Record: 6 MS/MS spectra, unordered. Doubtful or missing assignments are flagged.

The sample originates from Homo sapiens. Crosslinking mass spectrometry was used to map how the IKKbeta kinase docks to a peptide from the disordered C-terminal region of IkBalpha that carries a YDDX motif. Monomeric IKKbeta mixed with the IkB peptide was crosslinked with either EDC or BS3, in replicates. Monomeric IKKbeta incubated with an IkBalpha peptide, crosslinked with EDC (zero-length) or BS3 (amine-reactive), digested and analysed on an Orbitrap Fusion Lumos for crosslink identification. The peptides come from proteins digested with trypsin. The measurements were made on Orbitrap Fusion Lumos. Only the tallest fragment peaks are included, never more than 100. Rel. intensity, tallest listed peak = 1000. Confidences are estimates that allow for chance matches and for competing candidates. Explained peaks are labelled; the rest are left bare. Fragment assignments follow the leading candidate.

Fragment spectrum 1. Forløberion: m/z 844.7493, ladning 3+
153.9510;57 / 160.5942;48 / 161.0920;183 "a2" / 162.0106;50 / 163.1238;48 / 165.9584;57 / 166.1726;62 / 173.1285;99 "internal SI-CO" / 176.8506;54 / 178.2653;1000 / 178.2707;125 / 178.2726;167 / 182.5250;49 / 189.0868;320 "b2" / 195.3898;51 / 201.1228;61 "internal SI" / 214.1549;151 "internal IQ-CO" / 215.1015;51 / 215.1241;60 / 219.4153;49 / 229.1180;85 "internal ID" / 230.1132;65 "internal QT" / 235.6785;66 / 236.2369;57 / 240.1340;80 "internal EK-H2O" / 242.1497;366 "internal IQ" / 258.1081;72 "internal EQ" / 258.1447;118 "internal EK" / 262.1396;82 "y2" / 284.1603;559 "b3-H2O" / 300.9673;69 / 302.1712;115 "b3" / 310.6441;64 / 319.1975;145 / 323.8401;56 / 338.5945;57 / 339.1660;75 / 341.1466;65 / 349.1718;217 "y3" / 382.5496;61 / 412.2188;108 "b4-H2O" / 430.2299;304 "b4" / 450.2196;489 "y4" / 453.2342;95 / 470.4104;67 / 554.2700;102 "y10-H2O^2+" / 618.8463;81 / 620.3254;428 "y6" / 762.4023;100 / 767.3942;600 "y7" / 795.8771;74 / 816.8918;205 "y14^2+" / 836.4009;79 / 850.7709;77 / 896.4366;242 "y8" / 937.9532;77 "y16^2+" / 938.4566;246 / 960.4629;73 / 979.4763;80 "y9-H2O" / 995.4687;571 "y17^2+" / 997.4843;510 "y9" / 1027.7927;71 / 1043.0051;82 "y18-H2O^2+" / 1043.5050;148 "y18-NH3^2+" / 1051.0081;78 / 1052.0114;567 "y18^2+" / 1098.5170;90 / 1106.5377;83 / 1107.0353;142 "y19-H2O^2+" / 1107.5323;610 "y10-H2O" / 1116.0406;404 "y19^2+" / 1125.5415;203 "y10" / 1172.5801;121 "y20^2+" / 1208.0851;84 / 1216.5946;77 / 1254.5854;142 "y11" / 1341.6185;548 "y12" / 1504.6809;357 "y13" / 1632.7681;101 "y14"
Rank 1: TSIQIDLEKYSEQTEFGITSDK
Assignment confidence: 99%
Formula: C110H174N26O42 | Calculated monoisotopic mass: 2531.2279 Da | Species: Homo sapiens

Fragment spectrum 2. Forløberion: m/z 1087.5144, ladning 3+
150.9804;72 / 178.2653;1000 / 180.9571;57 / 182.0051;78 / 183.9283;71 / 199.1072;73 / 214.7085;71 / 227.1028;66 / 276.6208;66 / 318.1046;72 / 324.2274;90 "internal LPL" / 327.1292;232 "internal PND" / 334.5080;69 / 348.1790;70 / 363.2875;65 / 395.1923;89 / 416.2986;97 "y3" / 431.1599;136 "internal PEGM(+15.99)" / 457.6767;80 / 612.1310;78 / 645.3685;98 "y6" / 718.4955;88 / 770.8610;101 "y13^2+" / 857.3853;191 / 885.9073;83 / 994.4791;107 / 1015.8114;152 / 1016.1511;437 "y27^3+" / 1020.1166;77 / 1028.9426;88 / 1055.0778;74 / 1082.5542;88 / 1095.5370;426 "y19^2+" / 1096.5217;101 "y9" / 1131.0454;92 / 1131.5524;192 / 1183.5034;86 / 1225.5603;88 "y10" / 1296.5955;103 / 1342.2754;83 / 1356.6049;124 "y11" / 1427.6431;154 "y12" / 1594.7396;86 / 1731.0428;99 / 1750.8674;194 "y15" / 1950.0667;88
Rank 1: DVPEGM(+15.99)QNLAPNDLPLLAMEYC(+57.02)QGGDLRK
Assignment confidence: 90%
Formula: C138H222N38O47S3 | Calculated monoisotopic mass: 3259.5312 Da | Species: Homo sapiens

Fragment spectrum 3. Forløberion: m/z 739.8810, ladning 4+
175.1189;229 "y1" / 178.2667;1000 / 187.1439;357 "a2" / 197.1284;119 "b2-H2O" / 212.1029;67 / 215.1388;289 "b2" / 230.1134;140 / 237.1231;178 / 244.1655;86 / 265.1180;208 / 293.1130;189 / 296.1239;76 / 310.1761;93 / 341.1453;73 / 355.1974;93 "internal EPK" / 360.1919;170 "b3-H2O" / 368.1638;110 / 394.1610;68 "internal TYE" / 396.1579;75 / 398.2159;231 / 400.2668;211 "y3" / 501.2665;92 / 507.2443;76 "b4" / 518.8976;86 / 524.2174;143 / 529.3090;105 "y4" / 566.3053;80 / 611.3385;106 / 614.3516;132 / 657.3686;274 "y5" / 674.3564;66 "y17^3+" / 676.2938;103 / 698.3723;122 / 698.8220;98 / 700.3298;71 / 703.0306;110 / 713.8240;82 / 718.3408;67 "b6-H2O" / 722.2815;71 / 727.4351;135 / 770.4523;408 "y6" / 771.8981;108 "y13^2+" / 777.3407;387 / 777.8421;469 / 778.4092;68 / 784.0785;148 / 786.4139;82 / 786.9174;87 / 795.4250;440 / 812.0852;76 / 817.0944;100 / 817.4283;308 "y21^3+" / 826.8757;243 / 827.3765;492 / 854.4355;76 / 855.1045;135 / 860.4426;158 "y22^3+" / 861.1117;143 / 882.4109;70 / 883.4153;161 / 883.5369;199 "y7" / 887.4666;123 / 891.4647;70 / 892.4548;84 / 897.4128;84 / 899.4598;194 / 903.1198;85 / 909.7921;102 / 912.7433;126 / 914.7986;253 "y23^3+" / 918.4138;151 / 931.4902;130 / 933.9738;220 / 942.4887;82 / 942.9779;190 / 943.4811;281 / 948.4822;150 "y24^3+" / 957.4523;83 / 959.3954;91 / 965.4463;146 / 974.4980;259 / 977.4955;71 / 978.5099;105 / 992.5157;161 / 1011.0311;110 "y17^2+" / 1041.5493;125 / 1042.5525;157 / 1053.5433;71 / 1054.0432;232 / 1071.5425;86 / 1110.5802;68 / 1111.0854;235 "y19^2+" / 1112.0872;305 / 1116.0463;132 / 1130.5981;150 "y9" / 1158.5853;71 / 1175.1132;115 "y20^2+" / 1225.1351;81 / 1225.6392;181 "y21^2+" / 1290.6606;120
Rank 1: ITYETQISPRPQPESVSC(+57.02)ILQEPKR
Assignment confidence: 90%
Formula: C128H210N36O42S | Calculated monoisotopic mass: 2955.5124 Da | Species: Homo sapiens

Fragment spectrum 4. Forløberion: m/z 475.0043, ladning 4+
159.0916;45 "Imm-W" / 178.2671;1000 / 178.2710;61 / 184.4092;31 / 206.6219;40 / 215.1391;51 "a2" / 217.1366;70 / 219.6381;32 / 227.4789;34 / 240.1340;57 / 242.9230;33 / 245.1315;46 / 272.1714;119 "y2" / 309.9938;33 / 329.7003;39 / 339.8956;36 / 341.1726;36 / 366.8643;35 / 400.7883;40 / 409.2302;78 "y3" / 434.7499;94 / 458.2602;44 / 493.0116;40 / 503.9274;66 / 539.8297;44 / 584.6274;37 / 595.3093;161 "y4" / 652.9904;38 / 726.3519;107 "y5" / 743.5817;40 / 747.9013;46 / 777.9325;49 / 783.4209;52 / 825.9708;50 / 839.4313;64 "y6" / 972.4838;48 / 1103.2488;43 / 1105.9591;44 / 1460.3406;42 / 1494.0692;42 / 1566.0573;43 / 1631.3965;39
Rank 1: LEKWLQLM(+15.99)LMWHPR
Assignment confidence: 90%
Formula: C89H137N23O19S2 | Calculated monoisotopic mass: 1895.9903 Da | Species: Homo sapiens

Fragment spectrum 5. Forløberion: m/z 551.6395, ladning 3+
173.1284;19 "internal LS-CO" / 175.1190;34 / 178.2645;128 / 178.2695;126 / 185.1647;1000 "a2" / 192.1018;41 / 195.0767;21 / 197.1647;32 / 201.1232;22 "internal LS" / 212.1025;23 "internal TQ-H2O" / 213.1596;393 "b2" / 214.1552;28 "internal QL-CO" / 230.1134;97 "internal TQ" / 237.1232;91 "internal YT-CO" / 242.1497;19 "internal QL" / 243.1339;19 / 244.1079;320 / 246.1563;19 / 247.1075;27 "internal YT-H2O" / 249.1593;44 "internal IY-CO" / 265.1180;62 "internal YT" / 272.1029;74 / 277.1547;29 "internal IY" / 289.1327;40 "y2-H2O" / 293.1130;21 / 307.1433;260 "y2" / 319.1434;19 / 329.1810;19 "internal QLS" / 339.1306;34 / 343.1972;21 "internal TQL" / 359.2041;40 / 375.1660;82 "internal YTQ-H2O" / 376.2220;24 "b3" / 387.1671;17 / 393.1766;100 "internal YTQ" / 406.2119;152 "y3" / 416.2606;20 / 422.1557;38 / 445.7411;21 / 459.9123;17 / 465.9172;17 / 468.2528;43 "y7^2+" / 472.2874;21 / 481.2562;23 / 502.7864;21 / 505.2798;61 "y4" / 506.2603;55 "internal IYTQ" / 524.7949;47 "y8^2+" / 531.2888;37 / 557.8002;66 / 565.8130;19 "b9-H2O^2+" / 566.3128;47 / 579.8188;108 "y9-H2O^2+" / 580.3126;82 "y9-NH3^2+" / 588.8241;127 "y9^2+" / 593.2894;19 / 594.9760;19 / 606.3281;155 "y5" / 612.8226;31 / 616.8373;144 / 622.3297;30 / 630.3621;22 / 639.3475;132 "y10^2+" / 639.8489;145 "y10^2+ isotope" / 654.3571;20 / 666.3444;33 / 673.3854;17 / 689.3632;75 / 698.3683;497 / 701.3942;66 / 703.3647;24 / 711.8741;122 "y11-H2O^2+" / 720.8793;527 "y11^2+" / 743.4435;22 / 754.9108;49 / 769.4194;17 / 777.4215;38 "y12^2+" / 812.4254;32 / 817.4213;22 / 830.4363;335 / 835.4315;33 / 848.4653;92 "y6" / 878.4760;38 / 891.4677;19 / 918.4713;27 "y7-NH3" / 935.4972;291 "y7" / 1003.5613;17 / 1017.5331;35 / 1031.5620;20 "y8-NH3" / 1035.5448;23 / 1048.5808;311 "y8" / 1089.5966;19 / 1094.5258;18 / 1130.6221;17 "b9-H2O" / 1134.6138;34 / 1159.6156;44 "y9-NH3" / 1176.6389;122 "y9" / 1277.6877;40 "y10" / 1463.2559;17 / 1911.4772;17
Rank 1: VIYTQLSK(+114.04)TVVC(+57.02)K
Assignment confidence: 99%
Formula: C73H125N19O22S | Calculated monoisotopic mass: 1651.8967 Da | Species: Homo sapiens

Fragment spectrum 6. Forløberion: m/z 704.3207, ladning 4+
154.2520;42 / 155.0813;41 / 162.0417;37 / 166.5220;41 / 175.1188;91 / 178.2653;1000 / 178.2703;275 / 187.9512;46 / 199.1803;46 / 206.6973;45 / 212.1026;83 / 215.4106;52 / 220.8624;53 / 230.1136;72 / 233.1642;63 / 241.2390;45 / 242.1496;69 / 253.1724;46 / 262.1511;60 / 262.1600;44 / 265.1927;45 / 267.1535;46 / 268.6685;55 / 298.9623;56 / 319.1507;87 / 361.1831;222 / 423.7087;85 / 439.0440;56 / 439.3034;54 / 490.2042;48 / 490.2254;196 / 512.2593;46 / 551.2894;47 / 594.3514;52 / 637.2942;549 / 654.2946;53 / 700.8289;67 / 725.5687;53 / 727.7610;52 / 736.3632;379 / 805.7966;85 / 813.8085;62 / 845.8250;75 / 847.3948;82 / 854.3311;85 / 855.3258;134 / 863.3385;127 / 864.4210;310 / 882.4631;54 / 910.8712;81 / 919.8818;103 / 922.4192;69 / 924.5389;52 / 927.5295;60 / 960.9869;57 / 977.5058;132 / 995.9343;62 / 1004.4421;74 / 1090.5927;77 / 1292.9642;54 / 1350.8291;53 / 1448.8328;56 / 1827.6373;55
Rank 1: no reliable match